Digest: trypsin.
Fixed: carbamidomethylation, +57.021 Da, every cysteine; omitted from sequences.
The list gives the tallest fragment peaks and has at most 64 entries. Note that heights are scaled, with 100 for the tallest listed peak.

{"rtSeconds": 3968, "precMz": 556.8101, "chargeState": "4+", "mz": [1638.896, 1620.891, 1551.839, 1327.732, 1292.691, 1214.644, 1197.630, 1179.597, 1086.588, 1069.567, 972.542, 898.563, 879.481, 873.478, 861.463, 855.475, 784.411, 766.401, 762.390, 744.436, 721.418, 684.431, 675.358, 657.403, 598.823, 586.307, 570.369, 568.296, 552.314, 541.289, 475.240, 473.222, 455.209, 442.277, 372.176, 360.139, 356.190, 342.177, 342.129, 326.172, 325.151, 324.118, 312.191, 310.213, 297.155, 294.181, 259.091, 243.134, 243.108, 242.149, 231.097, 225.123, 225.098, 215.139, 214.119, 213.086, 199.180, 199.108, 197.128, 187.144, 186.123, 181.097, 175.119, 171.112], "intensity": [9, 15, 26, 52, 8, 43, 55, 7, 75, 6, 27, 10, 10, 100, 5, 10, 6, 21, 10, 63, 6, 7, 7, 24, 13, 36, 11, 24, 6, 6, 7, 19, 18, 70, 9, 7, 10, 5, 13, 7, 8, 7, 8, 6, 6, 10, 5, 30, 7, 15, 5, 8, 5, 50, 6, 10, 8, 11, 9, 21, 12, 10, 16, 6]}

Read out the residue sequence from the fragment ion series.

For the precursor at m/z 556.8101 in charge state 4+, the neutral mass is 2223.211 Da.

We read the y series from the C-terminus, starting from water plus a proton (19.018):
y1 175.119: +156.101 = R
y(n) 442.277: +267.158 = unidentified residues
y(n) 570.369: +128.092 = K
y(n) 657.403: +87.034 = S
y(n) 744.436: +87.033 = S
y(n) 873.478: +129.042 = E
y(n) 972.542: +99.064 = V
y(n) 1086.588: +114.046 = N
y(n) 1214.644: +128.056 = Q
y(n) 1327.732: +113.088 = L/I
Whole peptide (MH+) minus the last y ion: 896.49 = unidentified residues

b fragments, read from the N-terminus, starting with one proton (1.007):
b2 243.134: +242.127 = possibly E + L/I, or K + N
b3 372.176: +129.042 = E
b4 473.222: +101.046 = T
b5 586.307: +113.085 = L/I
b7 784.411: +198.104 = possibly P + T

Joining the ladders at b 784.411 and y 1327.732: 113.08 = L/I

These singly charged ions give only part of the sequence: [242.127 Da]ETL[198.104 Da]LLQNVESSK[267.158 Da]R. I and L are not distinguished.

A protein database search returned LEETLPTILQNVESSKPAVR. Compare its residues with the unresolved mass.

LE weighs 242.127, for the gap of 242.127.
PT weighs 198.100, for the gap of 198.104.
PAV weighs 267.158, for the gap of 267.158.
Peptide mass: 2223.211 Da (calculated).

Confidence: 99%
Identified fragments: 175.12 is y1; 442.28 is y4; 570.37 is y5; 657.40 is y6; 744.44 is y7; 873.48 is y8; 972.54 is y9; 1086.59 is y10; 1214.64 is y11; 1327.73 is y12; 243.13 is b2; 372.18 is b3; 473.22 is b4; 586.31 is b5; 784.41 is b7; 855.48 is y8-H2O; 1069.57 is y10-NH3; 1197.63 is y11-NH3; 598.82 is y11-H2O²⁺; 1620.89 is y15-H2O; 225.12 is b2-H2O; 455.21 is b4-H2O; 568.30 is b5-H2O; 766.40 is b7-H2O; 879.48 is b8-H2O; 215.14 is a2; 171.11 is internal AV; 181.10 is internal PT-H2O; 186.12 is internal NV-CO; 199.11 is internal PT; 213.09 is internal ET-H2O; 214.12 is internal NV; 231.10 is internal ET; 242.15 is internal LQ; 259.09 is internal EE; 294.18 is internal TLP-H2O; 312.19 is internal TLP; 342.13 is internal EET-H2O; 342.18 is internal QNV; 360.14 is internal EET
Probably co-isolated: QNLPVIDQSSLWNR [z=3] - 243.11 is b2; 356.19 is b3; 475.24 is y3; 552.31 is b5; 675.36 is y5; 762.39 is y6